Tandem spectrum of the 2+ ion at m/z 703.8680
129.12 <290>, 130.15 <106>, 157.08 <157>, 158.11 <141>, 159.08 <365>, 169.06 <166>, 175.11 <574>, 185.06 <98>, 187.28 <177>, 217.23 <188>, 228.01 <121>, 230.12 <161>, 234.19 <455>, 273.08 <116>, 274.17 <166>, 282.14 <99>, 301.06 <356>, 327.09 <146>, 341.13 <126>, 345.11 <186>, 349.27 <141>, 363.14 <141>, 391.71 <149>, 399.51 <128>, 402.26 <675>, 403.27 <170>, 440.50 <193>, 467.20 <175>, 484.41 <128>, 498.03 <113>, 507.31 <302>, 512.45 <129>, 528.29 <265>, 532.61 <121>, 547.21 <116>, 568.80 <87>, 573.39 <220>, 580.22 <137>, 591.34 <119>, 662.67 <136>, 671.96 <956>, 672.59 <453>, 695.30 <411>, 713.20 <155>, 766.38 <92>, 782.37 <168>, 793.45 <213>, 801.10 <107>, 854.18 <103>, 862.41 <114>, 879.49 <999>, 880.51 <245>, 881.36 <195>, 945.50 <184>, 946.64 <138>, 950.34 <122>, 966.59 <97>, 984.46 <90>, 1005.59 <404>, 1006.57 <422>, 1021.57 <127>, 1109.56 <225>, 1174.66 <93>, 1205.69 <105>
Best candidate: GGWARPPAPDQVR (secure)
Calculated monoisotopic mass: 1405.7215 Da; Precursor mass error: -0.0 ppm; Share of listed intensity explained: 40%; Bonds covered: 7 of 12; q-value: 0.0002; Species: Mycolicibacterium smegmatis; Order not fixed by the main ion series: G1-W3, A4-R5, P7-A8, P9-D10
Fragment assignments: [(157.08, "y1-H2O"), (159.08, "immonium W"), (175.11, "y1"), (273.08, "a3"), (274.17, "y2"), (301.06, "b3"), (391.71, "y7²⁺"), (402.26, "y3"), (403.27, "y3 M+1"), (440.50, "y8²⁺"), (528.29, "b5"), (695.30, "prec-H2O²⁺"), (782.37, "y7"), (793.45, "b8"), (879.49, "y8"), (880.51, "y8 M+1"), (1005.59, "b10")]

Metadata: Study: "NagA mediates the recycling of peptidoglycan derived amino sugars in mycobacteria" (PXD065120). Sample origin: Mycolicibacterium smegmatis. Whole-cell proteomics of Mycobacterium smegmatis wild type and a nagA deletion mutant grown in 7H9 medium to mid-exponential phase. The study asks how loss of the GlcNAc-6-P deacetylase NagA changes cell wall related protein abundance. The sample: material: whole cells; medium: Middlebrook 7H9; time: mid-exponential phase (OD600 0.8); genotype: nagA deletion mutant. The protease used was trypsin. The data come from Orbitrap Fusion. Fragment masses are of low resolution, good to about 0.5 m/z.